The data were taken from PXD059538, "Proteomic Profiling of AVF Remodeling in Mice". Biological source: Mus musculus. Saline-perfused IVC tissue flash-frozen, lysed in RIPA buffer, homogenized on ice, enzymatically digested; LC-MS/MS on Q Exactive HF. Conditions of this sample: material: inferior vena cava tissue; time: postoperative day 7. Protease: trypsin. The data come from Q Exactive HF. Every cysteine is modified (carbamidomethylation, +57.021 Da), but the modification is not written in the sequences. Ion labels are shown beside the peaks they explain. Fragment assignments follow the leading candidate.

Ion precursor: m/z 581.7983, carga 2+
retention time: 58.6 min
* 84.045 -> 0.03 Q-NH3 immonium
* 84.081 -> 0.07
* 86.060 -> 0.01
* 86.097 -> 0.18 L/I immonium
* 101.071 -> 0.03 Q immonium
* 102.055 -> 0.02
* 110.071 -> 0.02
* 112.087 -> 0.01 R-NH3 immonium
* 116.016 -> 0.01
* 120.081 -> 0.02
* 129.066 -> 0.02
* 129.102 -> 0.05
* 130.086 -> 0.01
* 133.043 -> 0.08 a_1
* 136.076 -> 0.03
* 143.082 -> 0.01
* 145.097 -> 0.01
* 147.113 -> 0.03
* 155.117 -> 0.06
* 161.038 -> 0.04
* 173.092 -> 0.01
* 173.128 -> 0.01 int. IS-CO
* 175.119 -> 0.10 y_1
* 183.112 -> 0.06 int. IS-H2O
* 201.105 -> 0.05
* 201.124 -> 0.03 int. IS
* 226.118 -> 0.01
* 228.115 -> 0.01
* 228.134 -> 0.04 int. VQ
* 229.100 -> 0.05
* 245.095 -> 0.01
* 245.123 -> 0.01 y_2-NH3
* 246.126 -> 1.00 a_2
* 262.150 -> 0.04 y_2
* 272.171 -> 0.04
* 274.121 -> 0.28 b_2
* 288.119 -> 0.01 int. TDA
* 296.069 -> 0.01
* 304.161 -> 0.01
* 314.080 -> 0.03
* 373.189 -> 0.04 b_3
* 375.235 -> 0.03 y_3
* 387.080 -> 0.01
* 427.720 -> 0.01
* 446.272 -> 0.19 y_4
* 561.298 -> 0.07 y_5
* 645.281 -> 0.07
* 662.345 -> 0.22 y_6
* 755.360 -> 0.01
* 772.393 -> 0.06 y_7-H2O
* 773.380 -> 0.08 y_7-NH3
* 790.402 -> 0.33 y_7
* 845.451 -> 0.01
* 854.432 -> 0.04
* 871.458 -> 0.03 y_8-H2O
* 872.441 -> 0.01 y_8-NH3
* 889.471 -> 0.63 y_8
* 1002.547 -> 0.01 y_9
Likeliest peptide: CIVQTDAISR, firm, 99%
Chemical formula: C47H83N15O17S; Monoisotopic mass: 1161.5812 Da; Precursor error: +0.7 ppm; Cleavages seen: 9 of 9; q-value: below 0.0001; Measured neutral mass: 1161.582 Da; Order not shown by the fragments: none